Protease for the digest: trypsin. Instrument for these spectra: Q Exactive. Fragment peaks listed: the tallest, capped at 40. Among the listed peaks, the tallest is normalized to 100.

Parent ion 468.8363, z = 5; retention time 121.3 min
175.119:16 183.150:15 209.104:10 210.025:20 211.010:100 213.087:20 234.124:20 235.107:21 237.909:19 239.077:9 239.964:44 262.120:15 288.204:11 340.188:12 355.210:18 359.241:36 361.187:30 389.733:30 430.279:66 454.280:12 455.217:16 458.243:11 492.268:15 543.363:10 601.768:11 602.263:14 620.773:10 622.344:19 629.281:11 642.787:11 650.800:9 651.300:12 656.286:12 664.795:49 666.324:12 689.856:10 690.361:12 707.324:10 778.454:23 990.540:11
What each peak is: 389.733: y7++ | 361.187: b3+ | 778.454: y7+ | 234.124: a2+ | 355.210: y3+ | 455.217: internal PLED | 262.120: b2+ | 690.361: y13++ isotope | 454.280: y4+ | 340.188: internal PLE | 990.540: y9+ | 458.243: b4+ | 689.856: y13++
Likeliest peptide: NFVPLEDFGGHHPDPNLVHAK
How sure: fairly confident
Calculated monoisotopic mass: 2339.1447 Da
Precursor error: +0.2 ppm
Matched intensity: 27%
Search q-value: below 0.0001
Precursor neutral mass: 2339.145 Da